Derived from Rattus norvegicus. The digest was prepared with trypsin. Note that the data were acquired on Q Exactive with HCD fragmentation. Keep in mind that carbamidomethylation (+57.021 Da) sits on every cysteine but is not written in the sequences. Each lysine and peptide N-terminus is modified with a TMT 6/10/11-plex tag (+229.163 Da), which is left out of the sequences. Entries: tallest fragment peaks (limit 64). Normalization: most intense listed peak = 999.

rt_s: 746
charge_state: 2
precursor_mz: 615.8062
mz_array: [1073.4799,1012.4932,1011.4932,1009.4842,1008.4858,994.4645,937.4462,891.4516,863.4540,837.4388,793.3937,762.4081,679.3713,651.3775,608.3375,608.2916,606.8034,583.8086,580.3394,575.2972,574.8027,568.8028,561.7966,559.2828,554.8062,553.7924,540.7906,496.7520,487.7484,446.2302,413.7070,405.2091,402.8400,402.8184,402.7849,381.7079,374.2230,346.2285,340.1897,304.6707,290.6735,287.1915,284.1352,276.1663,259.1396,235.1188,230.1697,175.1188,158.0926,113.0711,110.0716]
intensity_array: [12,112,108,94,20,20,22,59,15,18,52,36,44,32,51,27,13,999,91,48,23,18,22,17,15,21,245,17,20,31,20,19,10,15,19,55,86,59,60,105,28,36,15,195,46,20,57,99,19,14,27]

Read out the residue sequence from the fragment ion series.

The precursor has m/z 615.8062 and charge 2+, which gives a neutral mass of 1229.598 Da.

The y-ion series, read from the C-terminus, with a start of 19.018 (water plus a proton):
y1 175.1188: +156.1010 = R
y2 276.1663: +101.0475 = T
y3 405.2091: +129.0428 = E
Spacing between the final y ion and MH+: 825.40 = a gap, left open

Take a proton (1.007) as the start and read the b series from the N-terminus:
b1 287.1915: +286.1842 = G with the terminal +229.16
b2 374.2230: +87.0315 = S
b4 608.3375: +234.1145 = a mass that would fit A + Y, or F + S, or H + P
b5 679.3713: +71.0338 = A

Across the two ladders, b 679.3713 to the complement of y 405.2091: 147.03 = M(+15.99)

The steps fix GS[234.1145 Da]AM(+15.99)ETR, where a mass stands for residues that they leave open.

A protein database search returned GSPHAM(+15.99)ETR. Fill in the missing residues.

234.1145 = PH (calculated 234.112)
The whole peptide comes to 1229.603 Da, against 1229.598 measured.

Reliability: 0.99
Peak annotations:
175.1188 → y1
276.1663 → y2
405.2091 → y3
287.1915 → b1
374.2230 → b2
608.3375 → b4
304.6707 → b4^2+
679.3713 → b5
340.1897 → b5^2+
413.7070 → b6^2+
158.0926 → y1-NH3
259.1396 → y2-NH3
559.2828 → y5-CH4SO
793.3937 → y7-CH4SO
762.4081 → b6-CH4SO
891.4516 → b7-CH4SO
937.4462 → b7-H2O
346.2285 → a2
580.3394 → a4
651.3775 → a5
583.8086 → prec-CH4SO^2+
606.8034 → prec-H2O^2+
110.0716 → H immonium
230.1697 → whole tag